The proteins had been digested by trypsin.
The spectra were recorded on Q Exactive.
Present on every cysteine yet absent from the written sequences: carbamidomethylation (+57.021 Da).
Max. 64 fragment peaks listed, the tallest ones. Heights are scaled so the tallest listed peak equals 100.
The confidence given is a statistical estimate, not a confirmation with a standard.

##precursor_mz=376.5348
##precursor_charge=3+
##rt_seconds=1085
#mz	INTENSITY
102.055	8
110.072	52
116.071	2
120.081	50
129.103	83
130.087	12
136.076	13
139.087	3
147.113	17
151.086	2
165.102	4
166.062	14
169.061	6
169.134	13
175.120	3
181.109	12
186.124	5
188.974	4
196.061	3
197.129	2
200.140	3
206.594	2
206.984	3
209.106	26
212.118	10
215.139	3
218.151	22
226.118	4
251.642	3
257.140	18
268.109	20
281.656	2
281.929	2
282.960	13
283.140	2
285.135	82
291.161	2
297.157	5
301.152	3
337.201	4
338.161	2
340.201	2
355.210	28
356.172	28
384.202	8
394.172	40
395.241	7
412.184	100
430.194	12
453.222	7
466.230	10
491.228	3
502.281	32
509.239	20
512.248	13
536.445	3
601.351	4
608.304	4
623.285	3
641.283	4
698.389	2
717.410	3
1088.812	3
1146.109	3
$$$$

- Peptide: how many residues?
  10 residues in total.

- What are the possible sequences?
  EGKDPVFHAK [99%]

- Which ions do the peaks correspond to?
  * 102.055 = a1
* 110.072 = imm(H)
* 120.081 = imm(F)
* 129.103 = y1-H2O
* 130.087 = y1-NH3
* 147.113 = y1
* 169.061 = b2-H2O
* 169.134 = int(PV-CO)
* 181.109 = int(HA-CO)
* 186.124 = int(GK)
* 197.129 = int(PV)
* 200.140 = y2-H2O
* 206.594 = b4-H2O^2
* 209.106 = int(HA)
* 218.151 = y2
* 251.642 = y4^2
* 257.140 = int(FH-CO)
* 285.135 = int(FH)
* 297.157 = b3-H2O
* 301.152 = int(GKD)
* 337.201 = y3-H2O
* 355.210 = y3
* 356.172 = int(FHA)
* 384.202 = int(VFH)
* 412.184 = b4-H2O
* 430.194 = b4
* 502.281 = y4
* 509.239 = b5-H2O
* 601.351 = y5
* 608.304 = b6-H2O
* 698.389 = y6

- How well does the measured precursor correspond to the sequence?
  Using the theoretical m/z of 376.5330, one obtains an error of +4.8 ppm.